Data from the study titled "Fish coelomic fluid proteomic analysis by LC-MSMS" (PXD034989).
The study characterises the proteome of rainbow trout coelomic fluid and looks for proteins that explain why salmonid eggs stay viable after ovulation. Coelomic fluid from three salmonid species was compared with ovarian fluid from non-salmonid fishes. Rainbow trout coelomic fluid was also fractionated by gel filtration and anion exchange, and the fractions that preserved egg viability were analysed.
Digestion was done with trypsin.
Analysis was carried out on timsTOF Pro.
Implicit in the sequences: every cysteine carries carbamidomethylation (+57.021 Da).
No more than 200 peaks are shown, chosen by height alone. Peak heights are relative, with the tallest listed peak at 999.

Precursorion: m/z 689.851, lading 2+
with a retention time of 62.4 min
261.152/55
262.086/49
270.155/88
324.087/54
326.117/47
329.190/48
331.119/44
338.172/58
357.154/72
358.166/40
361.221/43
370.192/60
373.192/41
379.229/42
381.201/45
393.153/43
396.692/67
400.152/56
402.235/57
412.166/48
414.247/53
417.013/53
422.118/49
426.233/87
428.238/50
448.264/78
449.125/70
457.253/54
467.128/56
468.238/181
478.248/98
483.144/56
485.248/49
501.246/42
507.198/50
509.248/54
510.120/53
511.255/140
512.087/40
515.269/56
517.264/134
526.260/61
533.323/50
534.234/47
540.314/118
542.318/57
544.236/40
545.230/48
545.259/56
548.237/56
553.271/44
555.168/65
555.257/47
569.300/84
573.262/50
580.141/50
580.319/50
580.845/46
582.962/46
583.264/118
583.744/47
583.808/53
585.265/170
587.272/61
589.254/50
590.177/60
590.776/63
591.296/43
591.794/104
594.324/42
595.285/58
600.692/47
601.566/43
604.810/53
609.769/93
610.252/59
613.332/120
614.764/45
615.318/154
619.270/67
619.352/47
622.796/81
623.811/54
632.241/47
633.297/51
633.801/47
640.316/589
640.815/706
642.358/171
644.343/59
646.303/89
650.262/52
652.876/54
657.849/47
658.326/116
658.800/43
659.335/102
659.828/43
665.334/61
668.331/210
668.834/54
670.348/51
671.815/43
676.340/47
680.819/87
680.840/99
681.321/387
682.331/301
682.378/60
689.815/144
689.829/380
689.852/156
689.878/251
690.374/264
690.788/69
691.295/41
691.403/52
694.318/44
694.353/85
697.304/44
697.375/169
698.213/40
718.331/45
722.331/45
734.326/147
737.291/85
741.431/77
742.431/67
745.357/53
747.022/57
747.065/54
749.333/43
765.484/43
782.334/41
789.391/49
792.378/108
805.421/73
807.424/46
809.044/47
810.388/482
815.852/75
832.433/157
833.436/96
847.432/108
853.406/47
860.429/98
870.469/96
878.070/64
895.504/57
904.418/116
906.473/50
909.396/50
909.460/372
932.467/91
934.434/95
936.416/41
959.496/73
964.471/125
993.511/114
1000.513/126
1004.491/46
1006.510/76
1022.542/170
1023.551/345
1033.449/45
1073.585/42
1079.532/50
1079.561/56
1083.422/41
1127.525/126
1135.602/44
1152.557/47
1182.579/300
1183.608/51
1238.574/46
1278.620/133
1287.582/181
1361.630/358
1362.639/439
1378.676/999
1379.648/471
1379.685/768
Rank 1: VPCLVQVCTFR (0.99)
Modified residues: only the fixed ones
Elemental formula: C60H99N17O16S2
Share of listed intensity explained: 19%
Bond coverage: 7 of 10
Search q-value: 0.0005
Observed mass: 1377.687 Da
Order not fixed by the main ion series: C8-R11
Fragment ions: y4 (583.264) | y6 (810.388) | y7 (909.460) | y8 (1022.542) | y9 (1182.579) | y9++ (591.794) | y10++ (640.316) | b3 (357.154) | b5 (569.300) | b6 (697.375) | y6-H2O (792.378) | y6-H2O++ (396.692) | precursor-H2O++ (680.840) | precursor++ (689.852) | internal CLV (373.192) | internal CLVQ (501.246) | y10++ isotope (640.815)